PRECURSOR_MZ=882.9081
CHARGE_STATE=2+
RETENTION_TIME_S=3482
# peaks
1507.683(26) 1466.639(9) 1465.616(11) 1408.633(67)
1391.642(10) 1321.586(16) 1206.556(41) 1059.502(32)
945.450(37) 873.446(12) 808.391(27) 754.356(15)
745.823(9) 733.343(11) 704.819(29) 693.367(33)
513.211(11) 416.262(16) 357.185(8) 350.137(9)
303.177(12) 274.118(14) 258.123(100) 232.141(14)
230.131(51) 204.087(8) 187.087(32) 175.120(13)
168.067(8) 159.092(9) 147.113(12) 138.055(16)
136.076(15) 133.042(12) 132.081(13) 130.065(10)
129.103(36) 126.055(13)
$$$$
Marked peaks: 136.076 Imm-Y | 159.092 Imm-W | 175.120 y1 | 230.131 a2 | 232.141 y2 | 258.123 b2 | 303.177 y3 | 350.137 internal SDF | 416.262 y4 | 693.367 y6 | 704.819 y12++ | 745.823 y13-NH3++ | 754.356 y13++ | 808.391 y7 | 945.450 y8 | 1059.502 y9 | 1206.556 y10 | 1321.586 y11 | 1408.633 y12 | 1507.683 y13
Possible sequences:
  AWVSDFNHDNYLAGR | 99%
Modifications: none
Chemical formula: C79H109N23O24
Error: +0.0 ppm
Matched intensity: 70%
Bond coverage: 12 of 14
Protein match: Peptidase M20 dimerisation domain-containing protein (DPMN_000796, A0A9D4RS62)
Protein positions: 381-395
Measured neutral mass: 1763.802 Da
Stretches of unproven order: A1-W2, N10-Y11

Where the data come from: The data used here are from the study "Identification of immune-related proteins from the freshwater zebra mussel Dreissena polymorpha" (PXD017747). The specimen is from Dreissena polymorpha. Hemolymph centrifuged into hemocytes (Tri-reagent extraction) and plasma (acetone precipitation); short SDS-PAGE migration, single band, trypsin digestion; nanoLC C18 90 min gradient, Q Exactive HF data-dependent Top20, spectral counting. The sample was digested using trypsin. Recorded on Q Exactive HF.